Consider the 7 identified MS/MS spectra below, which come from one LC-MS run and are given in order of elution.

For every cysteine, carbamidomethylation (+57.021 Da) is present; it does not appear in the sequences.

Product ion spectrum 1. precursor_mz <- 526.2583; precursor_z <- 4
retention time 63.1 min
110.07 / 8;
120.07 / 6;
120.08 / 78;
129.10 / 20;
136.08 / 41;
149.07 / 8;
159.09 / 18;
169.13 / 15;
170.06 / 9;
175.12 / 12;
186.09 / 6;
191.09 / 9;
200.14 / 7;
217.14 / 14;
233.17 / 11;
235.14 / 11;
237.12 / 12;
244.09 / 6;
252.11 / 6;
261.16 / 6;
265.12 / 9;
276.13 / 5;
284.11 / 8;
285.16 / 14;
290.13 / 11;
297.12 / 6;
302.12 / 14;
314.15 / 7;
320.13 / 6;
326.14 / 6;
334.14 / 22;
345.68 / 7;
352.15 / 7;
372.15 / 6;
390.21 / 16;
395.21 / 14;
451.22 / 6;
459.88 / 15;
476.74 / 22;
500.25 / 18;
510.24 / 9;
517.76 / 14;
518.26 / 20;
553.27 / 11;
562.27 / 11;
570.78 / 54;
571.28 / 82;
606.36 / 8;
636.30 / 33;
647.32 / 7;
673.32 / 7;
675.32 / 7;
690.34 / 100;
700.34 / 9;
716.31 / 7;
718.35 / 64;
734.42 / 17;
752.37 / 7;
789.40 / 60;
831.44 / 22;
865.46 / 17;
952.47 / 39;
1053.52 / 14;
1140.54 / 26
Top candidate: AKGDAGAFLMSTYVYHNTR
ID confidence: 0.99
Labelled peaks: 175.12 [y1], 390.21 [y3], 690.34 [y5], 345.68 [y5^2], 789.40 [y6], 395.21 [y6^2], 952.47 [y7], 476.74 [y7^2], 1053.52 [y8], 1140.54 [y9], 570.78 [y9^2], 636.30 [y10^2], 200.14 [b2], 500.25 [b6], 571.28 [b7], 718.35 [b8], 831.44 [b9], 510.24 [y4-NH3], 518.26 [y8-H2O^2], 562.27 [y9-NH3^2], 120.08 [b3-H2O^2], 700.34 [b8-H2O], 233.17 [int. FL-CO], 237.12 [int. TY-CO], 244.09 [int. GDA], 252.11 [int. HN], 261.16 [int. FL], 265.12 [int. TY], 276.13 [int. GAF], 302.12 [int. MST-H2O], 320.13 [int. MST], 110.07 [Imm-H], 136.08 [Imm-Y]

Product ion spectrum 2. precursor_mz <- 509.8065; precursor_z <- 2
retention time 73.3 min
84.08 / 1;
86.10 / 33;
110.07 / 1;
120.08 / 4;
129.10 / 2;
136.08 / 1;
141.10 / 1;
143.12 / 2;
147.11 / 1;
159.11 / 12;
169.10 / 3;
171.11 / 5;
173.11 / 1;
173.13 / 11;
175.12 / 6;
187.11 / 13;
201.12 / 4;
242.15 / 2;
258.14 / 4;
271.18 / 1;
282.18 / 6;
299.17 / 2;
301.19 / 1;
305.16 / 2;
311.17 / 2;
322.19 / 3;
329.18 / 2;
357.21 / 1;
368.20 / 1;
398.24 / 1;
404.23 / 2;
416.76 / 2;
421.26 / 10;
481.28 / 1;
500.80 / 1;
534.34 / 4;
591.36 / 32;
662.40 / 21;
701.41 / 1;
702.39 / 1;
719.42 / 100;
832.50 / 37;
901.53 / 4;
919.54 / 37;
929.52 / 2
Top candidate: VSLGAGIVFR
ID confidence: 0.99
Labelled peaks: 175.12 [y1], 322.19 [y2], 421.26 [y3], 534.34 [y4], 591.36 [y5], 662.40 [y6], 719.42 [y7], 832.50 [y8], 416.76 [y8^2], 919.54 [y9], 187.11 [b2], 357.21 [b4], 305.16 [y2-NH3], 404.23 [y3-NH3], 702.39 [y7-NH3], 901.53 [y9-H2O], 169.10 [b2-H2O], 282.18 [b3-H2O], 159.11 [a2], 500.80 [precursor-H2O^2], 143.12 [int. LG-CO], 171.11 [int. LG], 173.13 [int. SL-CO], 201.12 [int. SL], 242.15 [int. LGA], 258.14 [int. SLG], 299.17 [int. LGAG], 329.18 [int. SLGA], 86.10 [Imm-L/I], 120.08 [Imm-F]

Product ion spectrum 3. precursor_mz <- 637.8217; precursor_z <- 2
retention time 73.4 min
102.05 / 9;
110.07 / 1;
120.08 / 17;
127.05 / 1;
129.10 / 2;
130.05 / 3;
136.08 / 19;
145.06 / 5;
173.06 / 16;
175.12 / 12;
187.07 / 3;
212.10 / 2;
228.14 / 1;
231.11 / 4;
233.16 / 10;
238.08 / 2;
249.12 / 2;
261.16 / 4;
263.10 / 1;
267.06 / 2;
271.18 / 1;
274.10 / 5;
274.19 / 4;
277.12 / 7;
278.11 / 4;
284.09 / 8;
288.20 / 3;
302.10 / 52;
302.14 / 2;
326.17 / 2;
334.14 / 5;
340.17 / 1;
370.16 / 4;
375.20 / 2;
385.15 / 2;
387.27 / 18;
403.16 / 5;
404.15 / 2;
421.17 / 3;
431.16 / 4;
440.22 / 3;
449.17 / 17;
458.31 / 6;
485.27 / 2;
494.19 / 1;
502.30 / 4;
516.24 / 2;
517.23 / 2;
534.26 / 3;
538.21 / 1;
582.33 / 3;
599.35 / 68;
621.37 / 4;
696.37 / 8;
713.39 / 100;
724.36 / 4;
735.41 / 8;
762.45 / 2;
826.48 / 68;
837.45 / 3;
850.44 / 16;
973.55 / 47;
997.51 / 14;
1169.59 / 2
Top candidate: DGEFINPDLVR
ID confidence: 0.99
Labelled peaks: 175.12 [y1], 274.19 [y2], 387.27 [y3], 502.30 [y4], 599.35 [y5], 713.39 [y6], 826.48 [y7], 973.55 [y8], 173.06 [b2], 302.10 [b3], 449.17 [b4], 485.27 [y4-NH3], 582.33 [y5-NH3], 696.37 [y6-NH3], 284.09 [b3-H2O], 431.16 [b4-H2O], 145.06 [a2], 274.10 [a3], 421.17 [a4], 187.07 [int. GE], 212.10 [int. NP], 228.14 [int. IN], 233.16 [int. FI-CO], 249.12 [int. EF-CO], 261.16 [int. FI], 277.12 [int. EF], 326.17 [int. PDL], 334.14 [int. GEF], 375.20 [int. FIN], 440.22 [int. INPD], 102.05 [Imm-E], 120.08 [Imm-F]
Likely also present: GGYFDNYGIIR/2 at m/z 637.81, with 278.11 [b3], 288.20 [y2], 458.31 [y4], 621.37 [y5], 735.41 [y6], 850.44 [y7], 997.51 [y8]

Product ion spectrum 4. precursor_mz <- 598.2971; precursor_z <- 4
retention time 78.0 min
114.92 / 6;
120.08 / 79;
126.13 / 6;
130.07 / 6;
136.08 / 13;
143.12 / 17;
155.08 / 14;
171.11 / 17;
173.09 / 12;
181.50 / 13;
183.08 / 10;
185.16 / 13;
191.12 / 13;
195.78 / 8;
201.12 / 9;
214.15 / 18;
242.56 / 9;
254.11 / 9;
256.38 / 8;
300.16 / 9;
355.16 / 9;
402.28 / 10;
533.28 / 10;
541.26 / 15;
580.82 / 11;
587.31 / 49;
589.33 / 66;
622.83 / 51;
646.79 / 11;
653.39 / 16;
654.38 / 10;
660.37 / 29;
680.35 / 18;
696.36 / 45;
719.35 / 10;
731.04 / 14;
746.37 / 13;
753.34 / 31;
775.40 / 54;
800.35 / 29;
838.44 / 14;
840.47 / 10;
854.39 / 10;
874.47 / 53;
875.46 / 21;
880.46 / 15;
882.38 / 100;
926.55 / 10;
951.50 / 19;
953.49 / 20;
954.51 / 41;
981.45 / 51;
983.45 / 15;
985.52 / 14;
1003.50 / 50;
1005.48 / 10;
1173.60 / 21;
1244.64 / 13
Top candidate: EAAMRPDEVFAGLEVDEEVRK
ID confidence: 0.90
Labelled peaks: 402.28 [y3], 660.37 [y5], 775.40 [y6], 874.47 [y7], 1003.50 [y8], 1173.60 [y10], 587.31 [y10^2], 1244.64 [y11], 622.83 [y11^2], 696.36 [y12^2], 985.52 [y17-H2O^2], 183.08 [b2-H2O], 254.11 [b3-H2O], 541.26 [b5-H2O], 753.34 [b7-H2O], 882.38 [b8-H2O], 981.45 [b9-H2O], 173.09 [a2], 143.12 [int. GL-CO], 171.11 [int. GL], 300.16 [int. GLE], 120.08 [Imm-F]

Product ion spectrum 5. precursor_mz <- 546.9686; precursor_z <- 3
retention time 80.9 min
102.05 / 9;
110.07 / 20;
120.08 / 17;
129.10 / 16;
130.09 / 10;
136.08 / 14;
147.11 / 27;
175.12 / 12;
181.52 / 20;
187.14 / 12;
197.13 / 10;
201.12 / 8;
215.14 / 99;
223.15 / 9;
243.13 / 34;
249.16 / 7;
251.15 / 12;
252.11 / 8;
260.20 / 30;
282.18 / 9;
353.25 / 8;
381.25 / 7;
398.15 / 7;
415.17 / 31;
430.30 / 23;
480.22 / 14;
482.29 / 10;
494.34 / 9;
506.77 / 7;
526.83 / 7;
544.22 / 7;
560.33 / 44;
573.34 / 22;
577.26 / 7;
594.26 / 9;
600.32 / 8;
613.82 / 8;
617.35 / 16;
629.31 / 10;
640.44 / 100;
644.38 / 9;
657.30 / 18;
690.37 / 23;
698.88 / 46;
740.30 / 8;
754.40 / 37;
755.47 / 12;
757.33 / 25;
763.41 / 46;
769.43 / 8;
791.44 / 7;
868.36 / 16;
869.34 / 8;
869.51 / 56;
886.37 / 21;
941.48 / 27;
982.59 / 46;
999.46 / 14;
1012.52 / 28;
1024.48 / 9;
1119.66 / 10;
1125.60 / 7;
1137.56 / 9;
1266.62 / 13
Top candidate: LEYNHINDPLGLLK
ID confidence: 0.99
Labelled peaks: 147.11 [y1], 260.20 [y2], 187.14 [y3^2], 430.30 [y4], 640.44 [y6], 755.47 [y7], 869.51 [y8], 982.59 [y9], 1119.66 [y10], 560.33 [y10^2], 617.35 [y11^2], 698.88 [y12^2], 763.41 [y13^2], 243.13 [b2], 657.30 [b5], 999.46 [b8], 1266.62 [b11], 129.10 [y1-H2O], 130.09 [y1-NH3], 690.37 [y12-NH3^2], 754.40 [y13-H2O^2], 215.14 [a2], 629.31 [a5], 223.15 [int. HI-CO], 251.15 [int. HI], 252.11 [int. NH], 381.25 [int. PLGL], 415.17 [int. YNH], 480.22 [int. HIND], 494.34 [int. PLGLL], 544.22 [int. EYNH], 102.05 [Imm-E], 110.07 [Imm-H], 136.08 [Imm-Y]

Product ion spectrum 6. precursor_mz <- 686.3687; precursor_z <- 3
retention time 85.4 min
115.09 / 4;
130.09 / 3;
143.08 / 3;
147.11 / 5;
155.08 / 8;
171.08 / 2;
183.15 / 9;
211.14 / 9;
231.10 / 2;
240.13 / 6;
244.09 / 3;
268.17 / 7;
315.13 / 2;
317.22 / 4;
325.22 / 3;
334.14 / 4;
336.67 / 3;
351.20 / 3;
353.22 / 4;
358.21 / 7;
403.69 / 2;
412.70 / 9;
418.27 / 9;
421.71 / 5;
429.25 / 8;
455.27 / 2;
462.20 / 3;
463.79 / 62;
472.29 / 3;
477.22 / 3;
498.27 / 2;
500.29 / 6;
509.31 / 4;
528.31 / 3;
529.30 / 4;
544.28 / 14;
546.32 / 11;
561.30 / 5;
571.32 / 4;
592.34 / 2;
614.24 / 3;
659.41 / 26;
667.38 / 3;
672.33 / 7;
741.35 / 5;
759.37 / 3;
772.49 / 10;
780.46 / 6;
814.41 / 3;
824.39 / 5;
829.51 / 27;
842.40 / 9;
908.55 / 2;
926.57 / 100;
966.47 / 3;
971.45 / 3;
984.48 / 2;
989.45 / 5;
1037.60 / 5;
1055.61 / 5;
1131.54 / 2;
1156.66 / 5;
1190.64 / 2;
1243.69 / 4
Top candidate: AAPLFADQSTEPGLLQTGIK
ID confidence: 0.99
Labelled peaks: 147.11 [y1], 317.22 [y3], 418.27 [y4], 546.32 [y5], 659.41 [y6], 772.49 [y7], 829.51 [y8], 926.57 [y9], 463.79 [y9^2], 1055.61 [y10], 528.31 [y10^2], 1156.66 [y11], 1243.69 [y12], 143.08 [b2], 240.13 [b3], 353.22 [b4], 500.29 [b5], 571.32 [b6], 814.41 [b8], 1131.54 [b11], 130.09 [y1-NH3], 529.30 [y5-NH3], 908.55 [y9-H2O], 455.27 [y9-NH3^2], 1037.60 [y10-H2O], 984.48 [b10-H2O], 115.09 [a2], 325.22 [a4], 472.29 [a5], 155.08 [int. PG], 183.15 [int. PL-CO], 211.14 [int. PL], 231.10 [int. TE], 244.09 [int. DQ], 268.17 [int. PGL], 315.13 [int. ADQ], 334.14 [int. FAD], 358.21 [int. PLF], 429.25 [int. APLF], 462.20 [int. FADQ], 509.31 [int. PGLLQ], 544.28 [int. PLFAD], 672.33 [int. PLFADQ]

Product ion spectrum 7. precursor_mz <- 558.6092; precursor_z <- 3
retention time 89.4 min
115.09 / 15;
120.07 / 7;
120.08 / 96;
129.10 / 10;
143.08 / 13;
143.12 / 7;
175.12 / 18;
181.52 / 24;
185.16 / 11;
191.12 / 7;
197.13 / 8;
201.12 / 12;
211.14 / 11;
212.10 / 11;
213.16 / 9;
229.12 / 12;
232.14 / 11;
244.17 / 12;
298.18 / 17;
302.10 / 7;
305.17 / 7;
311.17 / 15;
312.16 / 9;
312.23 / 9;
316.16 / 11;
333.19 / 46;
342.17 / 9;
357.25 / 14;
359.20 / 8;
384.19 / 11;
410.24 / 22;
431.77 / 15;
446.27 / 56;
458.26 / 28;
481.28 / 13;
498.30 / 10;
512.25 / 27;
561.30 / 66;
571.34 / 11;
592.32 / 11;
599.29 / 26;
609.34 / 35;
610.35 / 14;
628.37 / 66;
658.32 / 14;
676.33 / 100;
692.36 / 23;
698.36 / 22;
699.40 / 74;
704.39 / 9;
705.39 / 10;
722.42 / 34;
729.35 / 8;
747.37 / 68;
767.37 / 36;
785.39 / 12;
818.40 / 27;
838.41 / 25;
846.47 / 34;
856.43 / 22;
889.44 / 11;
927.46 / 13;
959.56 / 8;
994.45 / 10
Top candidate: SPLWDVSAAADDLTGR
ID confidence: 0.99
Labelled peaks: 175.12 [y1], 232.14 [y2], 333.19 [y3], 446.27 [y4], 561.30 [y5], 676.33 [y6], 747.37 [y7], 818.40 [y8], 889.44 [y9], 298.18 [b3], 599.29 [b5], 698.36 [b6], 785.39 [b7], 856.43 [b8], 927.46 [b9], 316.16 [y3-NH3], 658.32 [y6-H2O], 729.35 [y7-H2O], 767.37 [b7-H2O], 838.41 [b8-H2O], 115.09 [int. AA-CO], 143.08 [int. AA], 201.12 [int. DL-CO], 211.14 [int. PL], 229.12 [int. DL], 302.10 [int. ADD], 512.25 [int. PLWD]

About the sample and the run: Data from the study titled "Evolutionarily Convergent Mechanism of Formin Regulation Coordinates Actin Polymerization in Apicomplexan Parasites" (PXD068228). Taxonomy: Toxoplasma gondii ME49. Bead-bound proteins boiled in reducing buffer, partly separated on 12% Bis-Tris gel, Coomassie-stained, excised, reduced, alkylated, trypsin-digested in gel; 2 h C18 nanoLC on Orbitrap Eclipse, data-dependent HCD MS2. Sample conditions: strain: ME49; extract: in-gel tryptic digest. Enzymatic digestion was performed using trypsin. Acquisition instrument: Orbitrap Eclipse.